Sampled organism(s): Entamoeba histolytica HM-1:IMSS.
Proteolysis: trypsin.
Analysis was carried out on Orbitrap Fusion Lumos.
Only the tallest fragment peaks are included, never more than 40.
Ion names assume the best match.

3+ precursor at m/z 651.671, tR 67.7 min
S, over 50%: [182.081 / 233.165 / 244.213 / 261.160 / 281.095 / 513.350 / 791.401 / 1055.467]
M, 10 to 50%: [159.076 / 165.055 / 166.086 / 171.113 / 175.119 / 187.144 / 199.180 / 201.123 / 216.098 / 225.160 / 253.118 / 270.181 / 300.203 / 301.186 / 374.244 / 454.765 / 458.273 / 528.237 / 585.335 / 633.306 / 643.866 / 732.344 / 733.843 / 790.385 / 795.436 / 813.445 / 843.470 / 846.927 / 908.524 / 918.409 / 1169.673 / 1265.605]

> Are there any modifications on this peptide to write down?
Yes, the peptide is modified: carbamidomethylation on C13.

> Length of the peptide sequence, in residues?
The peptide is 17 residues long.

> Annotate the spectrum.
175.119 (y1 +R) | 458.273 (y4 +PSV) | 732.344 (y6 +NC[+57.0215]) | 918.409 (y8 +AD) | 1055.467 (y9 +H) | 528.237 (y9++) | 1265.605 (y11 +PL) | 633.306 (y11++) | 733.843 (y13++ +SN) | 790.385 (y14++ +L) | 846.927 (y15++ +I) | 261.160 (b2 +LF) | 374.244 (b3 +I) | 233.165 (a2) | 201.123 (internal LS)

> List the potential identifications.
LFILSNPLHADNC[+57.0215]PSVR (high, 99%)